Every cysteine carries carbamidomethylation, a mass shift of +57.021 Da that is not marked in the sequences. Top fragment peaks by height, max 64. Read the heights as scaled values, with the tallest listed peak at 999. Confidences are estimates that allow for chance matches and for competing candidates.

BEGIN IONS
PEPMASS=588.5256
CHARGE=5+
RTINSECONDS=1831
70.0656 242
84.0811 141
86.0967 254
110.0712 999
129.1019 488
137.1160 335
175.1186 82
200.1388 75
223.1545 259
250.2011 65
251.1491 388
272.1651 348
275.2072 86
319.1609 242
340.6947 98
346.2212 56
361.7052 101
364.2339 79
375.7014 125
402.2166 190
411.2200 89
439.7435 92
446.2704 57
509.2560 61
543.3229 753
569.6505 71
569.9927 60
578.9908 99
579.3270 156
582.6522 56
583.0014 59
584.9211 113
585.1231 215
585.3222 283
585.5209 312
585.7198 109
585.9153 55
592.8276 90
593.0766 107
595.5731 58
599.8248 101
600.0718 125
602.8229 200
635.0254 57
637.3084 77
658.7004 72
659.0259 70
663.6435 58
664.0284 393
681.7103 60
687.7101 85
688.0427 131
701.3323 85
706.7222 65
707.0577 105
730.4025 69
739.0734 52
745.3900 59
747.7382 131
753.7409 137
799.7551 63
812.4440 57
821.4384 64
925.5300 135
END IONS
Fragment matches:
  70.0656 immonium P
  84.0811 immonium K-NH3
  86.0967 immonium L/I
  110.0712 immonium H
  175.1186 y1
  200.1388 internal AK
  272.1651 y5 2+
  319.1609 b6 2+
  340.6947 y6 2+
  375.7014 b7 2+
  402.2166 y12 3+
  411.2200 b8 2+
  439.7435 y8 2+
  446.2704 y4
  509.2560 b5
  543.3229 y5
  578.9908 b16 3+
  579.3270 b16 3+ 13C
  584.9211 parent-H2O 5+
  585.1231 parent-NH3 5+
  585.3222 parent-NH3 5+ 13C
  585.5209 parent-NH3 5+ 13C2
  585.7198 parent-NH3 5+ 13C3
  602.8229 y12 2+
  635.0254 b18 3+
  637.3084 b6
  658.7004 b19 3+
  664.0284 y19 3+
  687.7101 b20 3+
  688.0427 b20 3+ 13C
  706.7222 y20 3+
  707.0577 y20 3+ 13C
  730.4025 y21 3+
  753.7409 b22 3+
  821.4384 b8
Candidate sequences:
#1 RGHSAQIAKPIRPGQHPAASPTHPSAIR, 90%
Mods: none
Chemical formula: C127H208N46O35
Calculated mass: 2937.5910 Da
Error: +0.2 ppm
Explained intensity: 66%
Protein match: Kinesin-1 heavy chain (KIF5B, P33176)
Position in protein: 914-941
Taxon: Homo sapiens
Observed mass: 2937.592 Da

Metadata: The specimen is from Homo sapiens. Sample conditions: strain: U2OS; material: cells; extract: cytosolic fraction; method: SILAC labelling, Q Exactive. The peptides come from proteins digested with trypsin. Precursors were fragmented using HCD.